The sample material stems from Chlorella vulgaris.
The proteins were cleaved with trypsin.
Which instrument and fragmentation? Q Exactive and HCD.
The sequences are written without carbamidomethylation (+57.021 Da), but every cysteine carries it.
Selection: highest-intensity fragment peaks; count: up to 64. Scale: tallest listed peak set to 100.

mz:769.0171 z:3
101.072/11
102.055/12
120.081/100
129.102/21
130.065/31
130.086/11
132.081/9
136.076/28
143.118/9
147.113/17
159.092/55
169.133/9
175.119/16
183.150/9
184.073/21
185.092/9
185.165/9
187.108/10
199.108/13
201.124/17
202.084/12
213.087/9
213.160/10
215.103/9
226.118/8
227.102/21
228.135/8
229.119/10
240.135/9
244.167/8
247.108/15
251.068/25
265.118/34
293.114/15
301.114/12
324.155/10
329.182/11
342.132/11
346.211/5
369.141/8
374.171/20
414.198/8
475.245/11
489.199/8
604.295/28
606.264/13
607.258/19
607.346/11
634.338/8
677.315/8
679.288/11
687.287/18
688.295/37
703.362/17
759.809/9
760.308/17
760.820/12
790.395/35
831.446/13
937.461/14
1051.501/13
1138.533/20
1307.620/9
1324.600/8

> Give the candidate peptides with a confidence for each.
EYVDPEFTWSNFSVEEQAK 0.99

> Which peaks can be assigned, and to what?
* 147.113 = y1
* 346.211 = y3
* 475.245 = y4
* 604.295 = y5
* 703.362 = y6
* 790.395 = y7
* 937.461 = y8
* 1051.501 = y9
* 1138.533 = y10
* 1324.600 = y11
* 293.114 = b2
* 129.102 = y1-H2O
* 130.086 = y1-NH3
* 201.124 = y2-NH3
* 329.182 = y3-NH3
* 374.171 = b3-H2O
* 489.199 = b4-H2O
* 102.055 = a1
* 265.118 = a2
* 184.073 = int SN-H2O
* 185.092 = int DP-CO
* 187.108 = int SV
* 199.108 = int PE-CO
* 202.084 = int SN
* 213.087 = int DP
* 215.103 = int VD
* 227.102 = int PE
* 229.119 = int VE
* 342.132 = int DPE
* 101.072 = imm Q
* 120.081 = imm F
* 136.076 = imm Y
* 159.092 = imm W

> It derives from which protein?
RmlD-like substrate binding domain-containing protein (D9Q98_005340, A0A9D4TLT2), residues 238 to 256.

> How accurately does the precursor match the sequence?
The mass error is +3.1 ppm, as the calculated m/z is 769.0147.